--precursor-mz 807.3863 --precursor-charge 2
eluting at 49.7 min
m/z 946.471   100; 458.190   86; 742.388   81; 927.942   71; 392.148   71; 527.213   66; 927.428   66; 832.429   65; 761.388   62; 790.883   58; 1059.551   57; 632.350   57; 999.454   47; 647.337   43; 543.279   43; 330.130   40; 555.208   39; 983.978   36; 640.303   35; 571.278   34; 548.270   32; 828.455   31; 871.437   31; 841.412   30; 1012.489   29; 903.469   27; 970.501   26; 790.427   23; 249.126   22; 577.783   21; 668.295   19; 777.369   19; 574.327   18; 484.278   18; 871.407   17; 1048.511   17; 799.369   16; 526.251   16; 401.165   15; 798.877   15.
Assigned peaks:
632.35 y5
761.39 y6
832.43 y7
946.47 y8
1059.55 y9
392.15 b3
555.21 b4
668.30 b5
249.13 a2
527.21 a4
640.30 a5
798.88 precursor-17^2
Peptide matches: {"FEDYLNAESR(+0.98)VNR": 0.90}
Molecular formula: C69H104N20O25 | Theoretical neutral mass: 1612.7481 Da | Precursor error: +6.1 ppm | Backbone bonds with an ion: 6 of 12 | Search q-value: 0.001 | Taxon: Homo sapiens | Stretches of unproven order: F1-D3, S9-R13

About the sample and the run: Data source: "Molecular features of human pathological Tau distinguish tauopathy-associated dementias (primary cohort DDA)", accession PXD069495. organism=Homo sapiens. Sample conditions: material: cerebral cortex; clinical group: Alzheimer disease; extract: sarkosyl-insoluble fraction. Digestion: trypsin. The mass spectrometer was timsTOF Pro.